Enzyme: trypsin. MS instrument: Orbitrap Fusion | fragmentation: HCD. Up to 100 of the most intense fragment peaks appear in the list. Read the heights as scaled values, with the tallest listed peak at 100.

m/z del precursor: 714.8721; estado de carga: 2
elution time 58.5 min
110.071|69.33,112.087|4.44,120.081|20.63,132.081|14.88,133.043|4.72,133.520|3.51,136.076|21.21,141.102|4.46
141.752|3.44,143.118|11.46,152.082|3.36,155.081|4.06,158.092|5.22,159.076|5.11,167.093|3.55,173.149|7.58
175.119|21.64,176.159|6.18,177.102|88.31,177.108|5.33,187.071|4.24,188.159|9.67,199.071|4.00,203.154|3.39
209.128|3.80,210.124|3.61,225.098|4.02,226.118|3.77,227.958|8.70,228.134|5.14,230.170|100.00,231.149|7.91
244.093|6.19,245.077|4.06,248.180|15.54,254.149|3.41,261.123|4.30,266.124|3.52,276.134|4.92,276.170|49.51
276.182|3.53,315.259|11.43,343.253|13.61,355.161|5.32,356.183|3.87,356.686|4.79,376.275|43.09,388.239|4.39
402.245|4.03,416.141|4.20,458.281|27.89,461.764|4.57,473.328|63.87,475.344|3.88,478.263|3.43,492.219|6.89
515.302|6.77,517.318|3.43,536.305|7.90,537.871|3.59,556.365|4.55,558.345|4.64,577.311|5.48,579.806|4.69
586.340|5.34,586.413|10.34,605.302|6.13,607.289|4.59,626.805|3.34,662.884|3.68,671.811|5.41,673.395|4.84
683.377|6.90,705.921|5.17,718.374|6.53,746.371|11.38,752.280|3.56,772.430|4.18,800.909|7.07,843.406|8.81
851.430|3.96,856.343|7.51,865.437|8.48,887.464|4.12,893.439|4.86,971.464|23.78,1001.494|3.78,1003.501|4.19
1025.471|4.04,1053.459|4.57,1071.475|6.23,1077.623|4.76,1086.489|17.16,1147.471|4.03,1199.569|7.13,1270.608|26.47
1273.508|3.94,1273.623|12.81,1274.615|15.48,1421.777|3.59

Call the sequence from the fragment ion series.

At charge 2+, a precursor m/z of 714.8721 gives a neutral mass of 1427.730 Da.

From the C-terminus, the y series, with water plus one proton (19.018) as its origin:
y1 376.275: +357.257 = K(+229.16)
y2 536.305: +160.030 = C(+57.02)
y3 683.377: +147.072 = F
y4 843.406: +160.029 = C(+57.02)
y? 971.464: +128.058 = possibly Q, or A + G
y? 1086.489: +115.025 = D
Subtract the last y ion from the whole peptide (MH+): 342.25 = L/I with the terminal +229.16

From a start of one proton (1.007), the b ions read from the N-terminal end:
b1 343.253: +342.246 = L/I with the terminal +229.16
b2 458.281: +115.028 = D
b3 515.302: +57.021 = G
b4 586.340: +71.038 = A
b5 746.371: +160.031 = C(+57.02)
b6 893.439: +147.068 = F
Remainder from the last b ion to MH+ minus water: 517.29 = possibly C(+57.02) + K(+229.16)

Spectrum assigned to [+229.1629]-IDGAC[+57.0215]FC[+57.0215]K[+229.1629] (calc. 1427.731 Da). Caveat: nothing in these steps tells L from I.

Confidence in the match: 0.99
Marked peaks: 120.081 [immonium F], 133.043 [immonium C(cam)], 230.170 [cleaved tag], 315.259 [a1], 343.253 [b1], 376.275 [y1], 458.281 [b2], 515.302 [b3], 536.305 [y2], 558.345 [a4], 586.340 [b4], 683.377 [y3], 718.374 [a5], 746.371 [b5], 843.406 [y4], 865.437 [a6], 893.439 [b6], 971.464 [y6], 1086.489 [y7]